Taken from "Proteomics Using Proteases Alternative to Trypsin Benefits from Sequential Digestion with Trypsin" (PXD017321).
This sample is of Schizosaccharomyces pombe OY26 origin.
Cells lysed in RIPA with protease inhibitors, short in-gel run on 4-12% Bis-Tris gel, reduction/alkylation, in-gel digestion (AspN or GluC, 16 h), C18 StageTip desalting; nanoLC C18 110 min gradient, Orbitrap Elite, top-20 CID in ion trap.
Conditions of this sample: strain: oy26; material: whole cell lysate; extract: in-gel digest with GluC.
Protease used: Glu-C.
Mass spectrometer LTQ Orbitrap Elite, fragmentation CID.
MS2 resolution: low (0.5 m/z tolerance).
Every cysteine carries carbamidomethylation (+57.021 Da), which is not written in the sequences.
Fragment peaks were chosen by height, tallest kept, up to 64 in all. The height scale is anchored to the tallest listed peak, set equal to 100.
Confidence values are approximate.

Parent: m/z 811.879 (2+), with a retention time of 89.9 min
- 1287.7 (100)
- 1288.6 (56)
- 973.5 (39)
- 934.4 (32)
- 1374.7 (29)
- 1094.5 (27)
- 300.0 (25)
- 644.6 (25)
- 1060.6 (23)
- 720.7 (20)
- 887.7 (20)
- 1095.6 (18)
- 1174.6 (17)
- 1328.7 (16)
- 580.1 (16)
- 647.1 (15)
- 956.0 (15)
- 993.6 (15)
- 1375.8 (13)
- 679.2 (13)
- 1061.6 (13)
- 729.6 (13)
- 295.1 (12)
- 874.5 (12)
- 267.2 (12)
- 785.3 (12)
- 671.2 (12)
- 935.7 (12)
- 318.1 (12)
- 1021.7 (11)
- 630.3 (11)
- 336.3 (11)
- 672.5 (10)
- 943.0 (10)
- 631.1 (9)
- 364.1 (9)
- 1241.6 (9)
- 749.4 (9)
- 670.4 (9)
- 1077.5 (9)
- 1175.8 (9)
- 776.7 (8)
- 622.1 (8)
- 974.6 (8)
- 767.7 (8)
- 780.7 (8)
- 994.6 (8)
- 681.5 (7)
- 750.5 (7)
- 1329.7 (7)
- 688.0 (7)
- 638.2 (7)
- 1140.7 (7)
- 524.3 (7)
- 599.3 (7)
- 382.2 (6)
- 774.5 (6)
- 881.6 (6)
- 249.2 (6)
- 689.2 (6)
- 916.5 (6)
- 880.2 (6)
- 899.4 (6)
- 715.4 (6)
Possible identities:
* FFSFCGKVSNISTE, near certain, 99%
Mods: only the fixed ones; Chemical formula: C73H107N17O23S; Intensity explained: 57%; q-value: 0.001; Source protein: Protein vip1 (vip1, P87216); Location: 22-35; Taxon: Schizosaccharomyces pombe; Termini: one end was not made by the enzyme; Order taken from the database: G6-K7, T13-E14
Labelled peaks:
249.2: y2
267.2: a2
295.1: b2
318.1: y3-H2O
364.1: b3-H2O
382.2: b3
671.2: b5-H2O
688.0: b12²⁺
749.4: y7
874.5: b7
916.5: y9-H2O
934.4: y9
973.5: b8
974.6: b8 isotope
1060.6: b9
1061.6: b9 isotope
1077.5: y10-NH3
1094.5: y10
1095.6: y10 isotope
1174.6: b10
1241.6: y11
1287.7: b11
1288.6: b11 isotope
1328.7: y12
1329.7: y12 isotope
1374.7: b12
1375.8: b12 isotope